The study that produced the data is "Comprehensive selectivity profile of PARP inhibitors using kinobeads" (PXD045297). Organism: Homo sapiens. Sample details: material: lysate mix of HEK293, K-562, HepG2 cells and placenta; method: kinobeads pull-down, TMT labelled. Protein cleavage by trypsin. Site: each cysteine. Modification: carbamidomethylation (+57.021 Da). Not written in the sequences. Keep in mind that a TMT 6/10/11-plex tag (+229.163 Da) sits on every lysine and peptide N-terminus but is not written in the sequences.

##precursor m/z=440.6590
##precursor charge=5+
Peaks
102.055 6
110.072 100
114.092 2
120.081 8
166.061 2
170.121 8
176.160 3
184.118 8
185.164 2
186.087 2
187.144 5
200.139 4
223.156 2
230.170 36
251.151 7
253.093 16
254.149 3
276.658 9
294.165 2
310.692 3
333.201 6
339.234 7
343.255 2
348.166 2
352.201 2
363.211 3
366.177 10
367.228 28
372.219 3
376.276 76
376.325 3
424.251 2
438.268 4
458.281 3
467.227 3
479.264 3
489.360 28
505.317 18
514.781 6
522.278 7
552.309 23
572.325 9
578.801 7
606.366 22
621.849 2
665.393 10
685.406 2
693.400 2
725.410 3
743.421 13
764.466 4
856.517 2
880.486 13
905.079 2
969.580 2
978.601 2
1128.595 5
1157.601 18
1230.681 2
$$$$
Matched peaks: y1 (376.276), y2 (505.317), y3 (606.366), y4 (743.421), y4^2+ (372.219), y5 (856.517), y6 (969.580), b1 (367.228), b1^2+ (184.118), b2 (438.268), b3 (552.309), b3^2+ (276.658), b4 (665.393), b4^2+ (333.201), b5 (764.466), b7 (978.601), b9 (1230.681), y4-18 (725.410), y4-18^2+ (363.211), b6-18^2+ (424.251), a1 (339.234), AN internal (186.087), LH-28 internal (223.156), LH internal (251.151), HD internal (253.093), TLH internal (352.201), LHD internal (366.177), TLHD internal (467.227), LHDI internal (479.264), immonium E (102.055), immonium H (110.072), cleaved tag (230.170)
Sequence: HANIVTLHDIIHTEK 99%
Modifications: only the fixed ones
Calculated monoisotopic mass: 2198.2577 Da
Share of listed intensity explained: 74%
Bonds covered: 12 of 14
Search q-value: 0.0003
Species: Homo sapiens
Order taken from the database: T6-L7, H8-D9